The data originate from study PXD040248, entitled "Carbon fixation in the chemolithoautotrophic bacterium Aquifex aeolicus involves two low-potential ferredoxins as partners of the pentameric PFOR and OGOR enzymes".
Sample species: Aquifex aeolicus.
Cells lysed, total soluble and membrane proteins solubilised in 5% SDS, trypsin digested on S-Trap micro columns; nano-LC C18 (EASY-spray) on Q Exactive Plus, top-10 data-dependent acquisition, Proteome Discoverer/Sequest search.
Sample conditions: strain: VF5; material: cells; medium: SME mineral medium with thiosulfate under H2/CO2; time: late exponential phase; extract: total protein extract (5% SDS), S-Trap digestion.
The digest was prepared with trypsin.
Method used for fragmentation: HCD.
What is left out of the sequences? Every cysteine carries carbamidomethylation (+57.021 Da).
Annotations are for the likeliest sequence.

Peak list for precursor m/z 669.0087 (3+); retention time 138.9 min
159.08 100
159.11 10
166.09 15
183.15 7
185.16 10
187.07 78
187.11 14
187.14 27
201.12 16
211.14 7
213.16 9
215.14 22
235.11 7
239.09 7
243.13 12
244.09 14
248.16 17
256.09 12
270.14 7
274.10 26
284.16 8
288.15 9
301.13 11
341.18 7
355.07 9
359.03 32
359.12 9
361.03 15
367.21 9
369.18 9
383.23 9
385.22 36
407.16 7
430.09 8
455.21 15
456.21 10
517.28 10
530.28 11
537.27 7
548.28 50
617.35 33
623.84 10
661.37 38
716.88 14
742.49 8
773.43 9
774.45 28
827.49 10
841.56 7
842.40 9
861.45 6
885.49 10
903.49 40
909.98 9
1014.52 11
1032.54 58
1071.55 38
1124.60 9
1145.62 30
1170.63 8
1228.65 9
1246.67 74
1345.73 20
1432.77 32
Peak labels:
- y(2), 248.16
- y(3), 385.22
- y(4), 548.28
- y(5), 661.37
- y(6), 774.45
- y(7), 903.49
- y(8), 1032.54
- y(9), 1145.62
- y(10), 1246.67
- y(10)++, 623.84
- y(11), 1345.73
- y(12), 1432.77
- y(12)++, 716.88
- y(13)++, 773.43
- y(16)++, 909.98
- b(2), 187.07
- b(3), 244.09
- b(4), 359.12
- y(3)-H2O, 367.21
- y(4)-H2O, 530.28
- y(7)-H2O, 885.49
- y(8)-H2O, 1014.52
- y(10)-H2O, 1228.65
- a(2), 159.08
- SV-CO internal, 159.11
- SV internal, 187.11
- TL-CO internal, 187.14
- LS internal, 201.12
- TL internal, 215.14
- LE internal, 243.13
- GDT-H2O internal, 256.09
- SVT-H2O internal, 270.14
- GDT internal, 274.10
- SVT internal, 288.15
- YH internal, 301.13
Best candidate: GEGDTLSVTLEEIIYHTK
Estimated confidence: very high, 99%
Also possible: -
Modifications: none; Calculated monoisotopic mass: 2004.0052 Da; Error: -0.4 ppm; Matched intensity: 72%; Cleavages seen: 15 of 17; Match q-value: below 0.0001; Protein match: 3-methyl-2-oxobutanoate hydroxymethyltransferase (panB, O67783); Residues: 52-69; Organism: Aquifex aeolicus; Precursor neutral mass: 2004.004 Da; Stretches of unproven order: G1-E2, T17-K18